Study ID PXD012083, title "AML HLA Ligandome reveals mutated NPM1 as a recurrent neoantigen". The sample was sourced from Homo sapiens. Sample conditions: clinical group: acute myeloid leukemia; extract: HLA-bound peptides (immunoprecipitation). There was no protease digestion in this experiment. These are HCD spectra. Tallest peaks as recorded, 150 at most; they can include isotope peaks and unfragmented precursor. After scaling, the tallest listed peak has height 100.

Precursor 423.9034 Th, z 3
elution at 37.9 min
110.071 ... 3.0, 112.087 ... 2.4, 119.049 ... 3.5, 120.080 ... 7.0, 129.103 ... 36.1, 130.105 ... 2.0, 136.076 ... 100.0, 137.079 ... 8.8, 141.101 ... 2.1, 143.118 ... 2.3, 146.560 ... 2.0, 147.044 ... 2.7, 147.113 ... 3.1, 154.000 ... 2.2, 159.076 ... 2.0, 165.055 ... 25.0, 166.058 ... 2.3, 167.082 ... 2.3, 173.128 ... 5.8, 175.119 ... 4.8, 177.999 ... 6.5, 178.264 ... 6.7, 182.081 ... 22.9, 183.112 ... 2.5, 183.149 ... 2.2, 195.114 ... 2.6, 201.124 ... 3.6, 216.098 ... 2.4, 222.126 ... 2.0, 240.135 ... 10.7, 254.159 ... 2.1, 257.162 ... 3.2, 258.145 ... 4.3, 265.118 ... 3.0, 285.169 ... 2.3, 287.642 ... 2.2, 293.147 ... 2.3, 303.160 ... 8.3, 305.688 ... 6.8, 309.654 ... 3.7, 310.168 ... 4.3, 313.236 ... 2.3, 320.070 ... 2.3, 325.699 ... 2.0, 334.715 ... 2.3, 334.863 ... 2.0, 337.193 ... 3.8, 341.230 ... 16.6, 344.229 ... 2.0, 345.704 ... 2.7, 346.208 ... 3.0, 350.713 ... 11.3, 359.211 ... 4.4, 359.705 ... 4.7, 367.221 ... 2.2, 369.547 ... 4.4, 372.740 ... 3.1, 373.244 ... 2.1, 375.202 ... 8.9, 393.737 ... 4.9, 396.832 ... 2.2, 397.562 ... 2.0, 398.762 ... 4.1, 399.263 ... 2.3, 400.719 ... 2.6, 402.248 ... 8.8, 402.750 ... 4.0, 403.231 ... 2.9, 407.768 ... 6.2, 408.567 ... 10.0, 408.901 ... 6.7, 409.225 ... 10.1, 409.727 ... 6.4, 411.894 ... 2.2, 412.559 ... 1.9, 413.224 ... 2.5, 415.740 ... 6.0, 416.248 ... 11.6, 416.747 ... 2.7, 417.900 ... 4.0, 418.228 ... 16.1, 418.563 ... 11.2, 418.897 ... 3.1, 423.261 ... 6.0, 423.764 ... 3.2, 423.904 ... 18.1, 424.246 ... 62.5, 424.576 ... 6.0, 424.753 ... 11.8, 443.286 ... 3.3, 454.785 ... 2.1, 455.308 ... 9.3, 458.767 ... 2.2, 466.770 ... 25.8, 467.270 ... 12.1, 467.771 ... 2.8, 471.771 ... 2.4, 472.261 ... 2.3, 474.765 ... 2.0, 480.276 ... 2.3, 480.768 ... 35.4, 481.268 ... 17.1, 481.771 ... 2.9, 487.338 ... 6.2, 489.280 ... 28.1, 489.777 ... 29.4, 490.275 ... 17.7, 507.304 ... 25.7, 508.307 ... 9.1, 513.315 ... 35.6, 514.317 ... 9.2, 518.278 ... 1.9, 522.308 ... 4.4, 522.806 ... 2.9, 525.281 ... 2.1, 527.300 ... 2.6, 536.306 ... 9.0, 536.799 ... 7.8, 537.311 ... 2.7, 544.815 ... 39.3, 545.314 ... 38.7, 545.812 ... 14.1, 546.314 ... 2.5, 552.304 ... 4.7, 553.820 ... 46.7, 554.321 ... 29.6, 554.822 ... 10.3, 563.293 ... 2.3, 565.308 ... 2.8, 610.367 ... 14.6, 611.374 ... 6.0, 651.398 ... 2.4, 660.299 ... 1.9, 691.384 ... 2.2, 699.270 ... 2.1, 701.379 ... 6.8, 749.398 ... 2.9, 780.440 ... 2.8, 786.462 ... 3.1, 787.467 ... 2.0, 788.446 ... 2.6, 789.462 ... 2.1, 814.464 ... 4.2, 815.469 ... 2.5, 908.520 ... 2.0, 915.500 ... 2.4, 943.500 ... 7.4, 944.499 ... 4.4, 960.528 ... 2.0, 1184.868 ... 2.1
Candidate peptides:
1) YERRLIEKY (0.99)
Mods: none | Molecular formula: C58H92N16O16 | Calculated mass: 1268.6877 Da | Precursor error: +0.5 ppm | Share of listed intensity explained: 42% | Bond coverage: 6 of 8 | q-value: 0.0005 | Source protein: Pre-mRNA-processing factor 19 (PRPF19, Q9UMS4) | Organism: Homo sapiens | Precursor neutral mass: 1268.688 Da | Order taken from the database: E2-R4
Annotated peaks: 182.081 is y1, 552.304 is y4, 553.820 is y8²⁺, 369.547 is y8³⁺, 303.160 is b4²⁺, 359.705 is b5²⁺, 416.248 is b6²⁺, 960.528 is b7, 480.768 is b7²⁺, 544.815 is b8²⁺, 293.147 is y2-NH3, 402.248 is y6-H2O²⁺, 701.379 is b5-NH3, 814.464 is b6-NH3, 943.500 is b7-NH3, 536.306 is b8-NH3²⁺, 265.118 is a2, 417.900 is precursor-H2O³⁺, 418.228 is precursor-NH3³⁺, 423.904 is precursor³⁺, 112.087 is imm. R-NH3, 136.076 is imm. Y, 137.079 is imm. Y M+1, 402.750 is y6-H2O²⁺ M+1, 416.747 is b6²⁺ M+1, 418.563 is precursor-NH3³⁺ M+1, 418.897 is precursor-NH3³⁺ M+2, 481.268 is b7²⁺ M+1, 481.771 is b7²⁺ M+2, 545.314 is b8²⁺ M+1, 545.812 is b8²⁺ M+2, 546.314 is b8²⁺ M+3, 554.321 is y8²⁺ M+1, 554.822 is y8²⁺ M+2, 815.469 is b6-NH3 M+1, 944.499 is b7-NH3 M+1